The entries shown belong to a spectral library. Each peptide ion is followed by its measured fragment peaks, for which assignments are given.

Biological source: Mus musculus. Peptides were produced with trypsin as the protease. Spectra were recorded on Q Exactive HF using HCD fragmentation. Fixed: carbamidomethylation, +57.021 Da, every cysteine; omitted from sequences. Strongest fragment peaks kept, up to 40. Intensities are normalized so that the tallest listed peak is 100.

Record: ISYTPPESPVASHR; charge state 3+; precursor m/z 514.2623
120.081 46
129.102 65
130.065 34
130.086 29
136.075 100 Y immonium
142.122 7
143.117 21
147.112 37
158.092 13 y1-17
159.112 13
169.133 12
171.112 16
173.128 17 a2
175.118 84 y1
185.164 13
187.143 8
199.107 12
201.122 19 b2
213.160 7
223.106 16
227.102 13
244.165 12
249.096 7
249.158 11
288.202 29
289.049 18
304.981 10
314.132 7 internal PES
324.155 7 internal PPE
442.298 7
470.244 18 y4
479.165 6
536.320 7
538.775 28 y10(2+)
569.315 12 y5
666.366 18 y6
753.382 16
812.325 14
913.374 15
979.488 24 y9
Confidence: 99%

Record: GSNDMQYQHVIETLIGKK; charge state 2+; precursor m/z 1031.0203
129.102 100 y1-18
130.086 13 y1-17
147.112 30 y1
175.118 51
186.123 57
222.639 23
275.206 12 y2
290.147 10
299.171 13
332.228 63 y3
374.129 30 b4
412.147 11
429.173 26
445.313 31 y4
456.255 26
460.253 22
558.386 10 y5
659.447 11 y6
788.486 10 y7
845.390 29
901.571 25 y8
909.387 32
946.432 50
947.447 13
1000.636 14 y9
1010.429 49
1022.510 12 precursor-17(2+)
1045.509 10
1061.405 30 b9
1137.689 35 y10
1160.469 25 b10
1233.567 11
1265.745 13 y11
1273.552 12 b11
1314.714 11
1315.715 32
1316.703 32
1402.592 10 b12
1428.812 24 y12
1485.640 10 b13-18
Confidence: 99%